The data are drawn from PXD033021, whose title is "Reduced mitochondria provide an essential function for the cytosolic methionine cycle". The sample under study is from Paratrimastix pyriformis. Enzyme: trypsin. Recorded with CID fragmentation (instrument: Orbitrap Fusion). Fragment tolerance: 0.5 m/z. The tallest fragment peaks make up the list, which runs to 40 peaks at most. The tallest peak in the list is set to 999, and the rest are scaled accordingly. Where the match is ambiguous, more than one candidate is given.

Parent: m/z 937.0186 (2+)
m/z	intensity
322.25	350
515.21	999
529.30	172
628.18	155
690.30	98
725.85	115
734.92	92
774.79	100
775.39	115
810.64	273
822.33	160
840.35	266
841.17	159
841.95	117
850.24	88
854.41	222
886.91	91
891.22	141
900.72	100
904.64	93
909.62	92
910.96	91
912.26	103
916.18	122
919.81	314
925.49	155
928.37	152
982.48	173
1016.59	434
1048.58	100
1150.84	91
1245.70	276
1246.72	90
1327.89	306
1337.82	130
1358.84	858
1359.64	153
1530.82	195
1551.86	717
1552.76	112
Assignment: [TMT6plex]-LGDLPQ[Deamidated]QLLEVDFR
Est. probability: 85%
Other possibilities: [TMT6plex]-LGDLPQQ[Deamidated]LLEVDFR [10%]
Modifications: a TMT 6/10/11-plex tag on the N-terminus and deamidation on Q6
Formula: C82[13C]4H138N19[15N]O26
Precursor error: +1.6 ppm
Bonds covered: 7 of 13
Protein match: Ubiquitin-activating enzyme E1 1 (PAPYR_214, A0ABQ8UWM5)
Protein positions: 307-320
Taxon: Paratrimastix pyriformis
Observed mass: 1872.023 Da
Order not fixed by the main ion series: G2-D3, P5-Q6, L8-E10, V11-D12, F13-R14
Annotation under the best match:
322.25: y2
515.21: b3
628.18: b4
854.41: b6
928.37: precursor-18^2
982.48: b7
1245.70: y10
1246.72: y10 M+1
1337.82: b10
1358.84: y11
1359.64: y11 M+1
1530.82: y13
1551.86: b12
1552.76: b12 M+1